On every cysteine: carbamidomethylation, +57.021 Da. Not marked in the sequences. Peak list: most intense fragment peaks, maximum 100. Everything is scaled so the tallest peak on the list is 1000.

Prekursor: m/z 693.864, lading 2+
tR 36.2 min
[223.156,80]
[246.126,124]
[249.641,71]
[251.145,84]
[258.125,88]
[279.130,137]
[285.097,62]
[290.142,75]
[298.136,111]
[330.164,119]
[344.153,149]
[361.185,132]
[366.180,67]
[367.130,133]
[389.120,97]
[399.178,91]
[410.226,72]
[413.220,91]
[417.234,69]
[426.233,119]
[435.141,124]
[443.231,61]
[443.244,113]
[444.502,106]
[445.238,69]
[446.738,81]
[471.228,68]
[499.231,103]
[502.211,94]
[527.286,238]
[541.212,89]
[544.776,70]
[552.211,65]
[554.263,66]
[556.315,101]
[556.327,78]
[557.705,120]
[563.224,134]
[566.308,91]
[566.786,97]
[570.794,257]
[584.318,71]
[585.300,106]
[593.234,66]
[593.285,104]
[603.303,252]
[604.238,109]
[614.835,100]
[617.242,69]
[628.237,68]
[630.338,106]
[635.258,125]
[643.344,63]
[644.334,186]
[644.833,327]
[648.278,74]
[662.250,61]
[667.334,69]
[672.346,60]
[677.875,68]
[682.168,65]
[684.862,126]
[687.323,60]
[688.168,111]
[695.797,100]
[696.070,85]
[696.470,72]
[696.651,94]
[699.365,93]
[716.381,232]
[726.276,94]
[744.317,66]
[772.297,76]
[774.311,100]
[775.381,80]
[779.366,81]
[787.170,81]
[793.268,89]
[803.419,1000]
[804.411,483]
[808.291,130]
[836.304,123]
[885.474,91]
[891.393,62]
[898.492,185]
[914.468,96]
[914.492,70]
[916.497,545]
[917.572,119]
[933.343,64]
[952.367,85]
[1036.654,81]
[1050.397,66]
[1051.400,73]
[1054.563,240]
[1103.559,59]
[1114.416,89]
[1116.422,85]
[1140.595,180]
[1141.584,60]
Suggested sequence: VFSHLSLELADR, 99%
Modifications: none; Chemical formula: C62H99N17O19; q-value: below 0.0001; Measured neutral mass: 1385.713 Da; Order taken from the database: E8-L9, D11-R12
Assignments:
y2: 290.142
internal SLE: 330.164
y3-NH3: 344.153
y3: 361.185
internal LSLE: 443.244
b4: 471.228
y9++: 527.286
a5: 556.315
b5-H2O: 566.308
y10++: 570.794
b5: 584.318
y5-H2O: 585.300
y5: 603.303
y11++: 644.334
precursor-H2O++: 684.862
y6-NH3: 699.365
y6: 716.381
y7: 803.419
y8-H2O: 898.492
y8: 916.497
y10: 1140.595

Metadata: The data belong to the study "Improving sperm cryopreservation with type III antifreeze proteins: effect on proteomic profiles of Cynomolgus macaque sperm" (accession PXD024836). Recorded for this sample: organism: Macaca fascicularis; material: sperm. The proteins were cleaved with trypsin. The instrument in this experiment was timsTOF Pro.